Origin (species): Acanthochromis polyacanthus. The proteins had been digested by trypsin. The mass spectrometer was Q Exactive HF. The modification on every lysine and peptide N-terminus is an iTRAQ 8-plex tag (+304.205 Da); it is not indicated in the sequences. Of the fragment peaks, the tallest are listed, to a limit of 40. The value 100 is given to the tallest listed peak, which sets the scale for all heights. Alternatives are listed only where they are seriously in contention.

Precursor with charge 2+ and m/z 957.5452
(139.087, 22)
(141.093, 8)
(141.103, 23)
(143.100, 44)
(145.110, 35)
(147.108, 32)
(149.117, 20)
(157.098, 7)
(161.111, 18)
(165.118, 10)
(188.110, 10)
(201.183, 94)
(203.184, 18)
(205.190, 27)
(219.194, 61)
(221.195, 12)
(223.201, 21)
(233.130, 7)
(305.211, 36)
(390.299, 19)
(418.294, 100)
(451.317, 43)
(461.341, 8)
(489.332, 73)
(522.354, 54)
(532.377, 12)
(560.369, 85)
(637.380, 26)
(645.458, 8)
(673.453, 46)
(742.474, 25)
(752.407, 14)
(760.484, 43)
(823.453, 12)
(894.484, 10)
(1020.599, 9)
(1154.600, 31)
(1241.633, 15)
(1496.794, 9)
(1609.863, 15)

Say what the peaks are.
- b1, 418.294
- b3, 560.369
- b2, 489.332
- y2, 522.354
- b4, 673.453
- b5, 760.484
- y1, 451.317
- tag ion, 305.211
- y8, 1154.600
- y3, 637.380
- b5-H2O, 742.474
- a1, 390.299
- y9, 1241.633
- y4, 752.407
- a3, 532.377
- y6, 894.484
- b7, 1020.599
- y12, 1496.794
- a4, 645.458
- a2, 461.341

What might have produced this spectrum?
LAALSPYAAN[Deamidated]DAK, very high, 99%

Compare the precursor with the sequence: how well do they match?
The m/z calculates to 957.5433, so the error is +2.0 ppm.